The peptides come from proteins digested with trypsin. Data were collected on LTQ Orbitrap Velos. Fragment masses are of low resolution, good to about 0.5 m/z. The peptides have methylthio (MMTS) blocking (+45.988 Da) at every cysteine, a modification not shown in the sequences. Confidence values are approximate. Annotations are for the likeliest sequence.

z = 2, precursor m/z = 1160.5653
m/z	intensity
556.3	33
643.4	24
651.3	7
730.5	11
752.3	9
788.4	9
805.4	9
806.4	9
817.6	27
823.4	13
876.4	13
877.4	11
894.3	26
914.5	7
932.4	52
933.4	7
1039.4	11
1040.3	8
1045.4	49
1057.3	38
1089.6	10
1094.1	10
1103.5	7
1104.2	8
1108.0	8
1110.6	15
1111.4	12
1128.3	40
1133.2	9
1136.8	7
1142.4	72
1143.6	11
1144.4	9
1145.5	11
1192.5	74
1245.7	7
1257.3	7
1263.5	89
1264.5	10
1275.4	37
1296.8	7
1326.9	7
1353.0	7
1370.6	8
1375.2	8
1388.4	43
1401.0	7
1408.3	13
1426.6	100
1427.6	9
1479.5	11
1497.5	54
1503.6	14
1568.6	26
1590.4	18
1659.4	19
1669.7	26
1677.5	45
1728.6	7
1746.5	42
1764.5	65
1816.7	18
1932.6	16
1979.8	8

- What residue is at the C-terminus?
  Lysine [K].

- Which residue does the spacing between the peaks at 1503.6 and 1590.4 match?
  The residue mass of serine (S) is 87.0, which matches the gap of 86.8.

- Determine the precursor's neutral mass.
  2319.116 Da, from (m/z − 1.00728) × 2.

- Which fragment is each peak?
  y(5): 556.3
y(6) +S: 643.4
y(7) +S: 730.5
y(8) +S: 817.6
y(9) +D: 932.4
y(10) +I: 1045.4
y(11) +F: 1192.5
y(12) +A: 1263.5
y(13) +Y: 1426.6
y(14) +A: 1497.5
y(15) +A: 1568.6
y(16) +T: 1669.7
y(17) +F: 1816.7
y(18) +Y: 1979.8
y(20) 2+ +PE: 1103.5
b(5): 651.3
b(6) +T: 752.3
b(7) +A: 823.4
b(8) +A: 894.3
b(9) +Y: 1057.3
b(10) +A: 1128.3
b(11) +F: 1275.4
b(12) +I: 1388.4
b(13) +D: 1503.6
b(14) +S: 1590.4
b(15) +S: 1677.5
b(16) +S: 1764.5
b(18) +PA: 1932.6
y(9)-H2O: 914.5
y(12)-H2O: 1245.7
y(14)-H2O: 1479.5
b(8)-H2O: 876.4
b(9)-H2O: 1039.4
b(11)-H2O: 1257.3
b(12)-H2O: 1370.6
b(15)-H2O: 1659.4
b(16)-H2O: 1746.5
y(9) iso1: 933.4
y(12) iso1: 1264.5
y(13) iso1: 1427.6

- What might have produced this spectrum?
  NPEYFTAAYAFIDSSSPAQLK
Assignment confidence: very high, 99%

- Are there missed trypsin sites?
  No.